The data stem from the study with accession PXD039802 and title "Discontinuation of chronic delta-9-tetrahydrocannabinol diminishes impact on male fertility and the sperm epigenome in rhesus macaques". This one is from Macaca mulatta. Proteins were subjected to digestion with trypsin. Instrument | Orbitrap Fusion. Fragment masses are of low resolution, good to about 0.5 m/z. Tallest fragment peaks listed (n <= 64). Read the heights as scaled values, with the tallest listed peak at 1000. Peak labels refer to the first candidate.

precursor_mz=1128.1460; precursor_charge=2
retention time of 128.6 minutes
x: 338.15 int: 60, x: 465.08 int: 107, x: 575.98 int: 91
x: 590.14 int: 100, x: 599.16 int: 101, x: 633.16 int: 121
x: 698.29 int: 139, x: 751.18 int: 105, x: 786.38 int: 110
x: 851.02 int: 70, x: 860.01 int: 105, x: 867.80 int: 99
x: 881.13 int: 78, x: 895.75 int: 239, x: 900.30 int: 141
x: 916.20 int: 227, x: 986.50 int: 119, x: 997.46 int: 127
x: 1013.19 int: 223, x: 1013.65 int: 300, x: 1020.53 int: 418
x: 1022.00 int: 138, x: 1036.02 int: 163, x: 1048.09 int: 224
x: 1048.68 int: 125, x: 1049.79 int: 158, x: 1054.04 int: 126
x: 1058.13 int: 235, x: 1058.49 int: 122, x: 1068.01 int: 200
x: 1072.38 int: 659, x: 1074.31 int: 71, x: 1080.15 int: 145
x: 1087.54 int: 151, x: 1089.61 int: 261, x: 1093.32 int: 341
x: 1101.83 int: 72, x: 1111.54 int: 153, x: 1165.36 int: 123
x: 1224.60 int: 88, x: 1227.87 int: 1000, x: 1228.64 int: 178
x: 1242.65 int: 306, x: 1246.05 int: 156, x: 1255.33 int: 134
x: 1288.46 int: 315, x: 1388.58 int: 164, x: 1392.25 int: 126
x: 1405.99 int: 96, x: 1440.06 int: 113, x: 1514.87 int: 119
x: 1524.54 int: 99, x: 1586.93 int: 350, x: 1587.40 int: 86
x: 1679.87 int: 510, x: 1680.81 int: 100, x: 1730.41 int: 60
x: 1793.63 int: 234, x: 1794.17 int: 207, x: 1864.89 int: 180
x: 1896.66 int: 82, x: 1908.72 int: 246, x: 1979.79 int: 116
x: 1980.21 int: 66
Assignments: 786.38: b5, 916.20: y8, 1013.65: y9, 1101.83: a8, 1111.54: b8-H2O, 1224.60: b9-H2O, 1227.87: y11, 1242.65: b9, 1679.87: y15, 1794.17: b14, 1864.89: b15, 1980.21: b16
Candidate peptides:
#1 (tmtpro)-AAEPLELTLPVELLADTR	secure, 99%
Formula: C95[13C]7H172N22[15N]2O32
Mass error: +1.3 ppm
Protein match: BPI fold containing family B member 2 (BPIFB2, A0A5F7Z812)
Protein's organism: Macaca mulatta
Residues the ladder does not order: A1-E3, P4-L5, E6-L7, T8-L9, V11-L14, T17-R18